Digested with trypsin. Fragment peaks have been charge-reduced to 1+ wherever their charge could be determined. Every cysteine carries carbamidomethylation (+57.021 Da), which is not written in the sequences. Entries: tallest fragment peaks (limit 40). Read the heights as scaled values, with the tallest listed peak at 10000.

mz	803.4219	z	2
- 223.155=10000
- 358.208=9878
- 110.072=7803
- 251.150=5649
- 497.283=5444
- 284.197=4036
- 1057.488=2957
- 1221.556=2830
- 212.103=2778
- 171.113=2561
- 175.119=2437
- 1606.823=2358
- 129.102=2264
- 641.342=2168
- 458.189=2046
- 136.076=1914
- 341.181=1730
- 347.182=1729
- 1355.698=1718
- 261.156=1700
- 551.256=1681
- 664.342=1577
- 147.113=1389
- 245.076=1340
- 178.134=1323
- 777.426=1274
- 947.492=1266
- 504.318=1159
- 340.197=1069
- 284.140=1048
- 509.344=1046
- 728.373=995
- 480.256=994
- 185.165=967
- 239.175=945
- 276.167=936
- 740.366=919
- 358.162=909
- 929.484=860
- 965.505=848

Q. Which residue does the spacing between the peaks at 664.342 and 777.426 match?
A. Gap: 113.084 | Match: leucine or isoleucine (L/I) | Residue mass: 113.084

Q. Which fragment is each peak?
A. 147.113 (y1 +K), 261.156 (y2 +N), 358.208 (y3 +P), 641.342 (y5 +PW), 728.373 (y6 +S), 1355.698 (y12), 251.150 (b2 +HI), 551.256 (b5 +NGE), 664.342 (b6 +I), 777.426 (b7 +L), 965.505 (b9 +TS), 129.102 (y1-H2O), 340.197 (y3-H2O), 341.181 (y3-NH3), 347.182 (b3-H2O), 947.492 (b9-H2O), 223.155 (a2), 212.103 (PN internal), 284.140 (PW internal), 110.072 (immonium H)

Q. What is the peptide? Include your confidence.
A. HINGEILTSPWPNK
Certainty: 99%
Not ruled out: nothing close

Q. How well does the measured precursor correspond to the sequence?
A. The theoretical value, m/z 803.4228, yields a relative error of -1.1 ppm.

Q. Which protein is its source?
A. Succinate-semialdehyde dehydrogenase, mitochondrial (LOC118266616, A0A9R0EHZ7, Spodoptera frugiperda), residues 141 to 154 (shared; other genes: 1).

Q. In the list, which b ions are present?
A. b2, b5, b6, b7 and b9.